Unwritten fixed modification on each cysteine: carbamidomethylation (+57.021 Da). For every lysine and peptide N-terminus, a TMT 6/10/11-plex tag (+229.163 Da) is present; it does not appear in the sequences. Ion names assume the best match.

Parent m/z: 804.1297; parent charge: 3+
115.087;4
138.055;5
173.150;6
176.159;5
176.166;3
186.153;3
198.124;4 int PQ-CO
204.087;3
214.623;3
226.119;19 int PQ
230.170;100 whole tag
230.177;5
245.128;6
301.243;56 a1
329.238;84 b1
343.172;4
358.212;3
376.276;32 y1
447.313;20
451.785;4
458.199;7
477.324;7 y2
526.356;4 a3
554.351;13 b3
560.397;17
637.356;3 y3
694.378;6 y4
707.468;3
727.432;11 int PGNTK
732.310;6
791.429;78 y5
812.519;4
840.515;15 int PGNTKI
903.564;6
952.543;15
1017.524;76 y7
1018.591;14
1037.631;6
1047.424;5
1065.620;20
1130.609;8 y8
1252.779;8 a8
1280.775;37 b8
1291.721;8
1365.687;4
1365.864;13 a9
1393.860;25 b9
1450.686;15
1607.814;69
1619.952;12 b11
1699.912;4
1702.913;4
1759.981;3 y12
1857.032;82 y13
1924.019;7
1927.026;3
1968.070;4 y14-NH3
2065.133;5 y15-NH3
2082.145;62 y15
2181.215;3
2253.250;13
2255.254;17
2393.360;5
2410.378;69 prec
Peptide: VPQPGNTKIPEPGCTK (0.99)
Mods: only the fixed ones; Theoretical neutral mass: 2409.3659 Da; Bond coverage: 10 of 15; Protein's organism: Homo sapiens

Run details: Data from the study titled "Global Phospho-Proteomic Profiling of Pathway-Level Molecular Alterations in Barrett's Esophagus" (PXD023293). Source organism: Homo sapiens. Experimental condition: material: esophageal biopsy; multiplexed: Barrett's esophagus, paired adjacent normal and non-Barrett's control biopsies. Digestion: trypsin. Acquisition was done on Q Exactive HF-X. These are deconvoluted peaks, so an ion of higher charge, the precursor included, can appear at its 1+ m/z.